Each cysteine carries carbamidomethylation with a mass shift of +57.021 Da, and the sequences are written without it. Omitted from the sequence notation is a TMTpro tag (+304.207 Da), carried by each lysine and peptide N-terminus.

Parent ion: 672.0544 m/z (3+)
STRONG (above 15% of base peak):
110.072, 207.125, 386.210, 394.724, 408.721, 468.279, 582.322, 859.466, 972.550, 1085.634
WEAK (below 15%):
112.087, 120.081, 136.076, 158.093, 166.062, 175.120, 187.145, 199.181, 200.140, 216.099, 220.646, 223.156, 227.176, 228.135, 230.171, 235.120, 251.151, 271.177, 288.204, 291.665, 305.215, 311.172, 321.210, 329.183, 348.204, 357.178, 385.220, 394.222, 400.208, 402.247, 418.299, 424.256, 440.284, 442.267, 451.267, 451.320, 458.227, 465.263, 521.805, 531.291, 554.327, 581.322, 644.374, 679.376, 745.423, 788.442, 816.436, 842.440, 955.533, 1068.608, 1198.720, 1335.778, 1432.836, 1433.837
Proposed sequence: YNPHLLLNTLENLR [0.99]
Modified residues: only the fixed ones | Formula: C85[13C]7H149N23[15N]2O25 | Monoisotopic mass: 2013.1332 Da | Error: +4.1 ppm | Share of listed intensity explained: 77% | Bonds covered: 13 of 13 | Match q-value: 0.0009 | Taxon: Homo sapiens | Neutral mass: 2013.141 Da | Order taken from the database: none
Explained peaks: 175.120 [y1 +R] | 288.204 [y2 +L] | 402.247 [y3 +N] | 531.291 [y4 +E] | 644.374 [y5 +L] | 745.423 [y6 +T] | 859.466 [y7 +N] | 972.550 [y8 +L] | 1085.634 [y9 +L] | 1198.720 [y10 +L] | 1335.778 [y11 +H] | 1432.836 [y12 +P] | 468.279 [b1 +Y] | 582.322 [b2 +N] | 679.376 [b3 +P] | 816.436 [b4 +H] | 408.721 [b4^2] | 465.263 [b5^2 +L] | 521.805 [b6^2 +L] | 158.093 [y1-NH3] | 271.177 [y2-NH3] | 385.220 [y3-NH3] | 842.440 [y7-NH3] | 1068.608 [y9-NH3] | 400.208 [b4-NH3^2] | 440.284 [a1] | 554.327 [a2] | 788.442 [a4] | 199.181 [int LL-CO] | 200.140 [int LN-CO] | 207.125 [int PH-CO] | 216.099 [int NT] | 223.156 [int HL-CO] | 227.176 [int LL] | 228.135 [int LN] | 235.120 [int PH] | 251.151 [int HL] | 311.172 [int LNT-H2O] | 329.183 [int LNT] | 348.204 [int PHL] | 357.178 [int LEN] | 442.267 [int LLNT] | 458.227 [int NTLE] | 110.072 [H immonium] | 112.087 [R-NH3 immonium] | 136.076 [Y immonium] | 305.215 [cleaved tag] | 1433.837 [y12+i]

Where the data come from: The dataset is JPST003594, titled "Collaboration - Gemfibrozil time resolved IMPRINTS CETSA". The sample was taken from Homo sapiens. Conditions of this sample: strain: PC3; fraction: 18. The peptides result from digestion with trypsin. Which instrument and fragmentation? Q Exactive and HCD.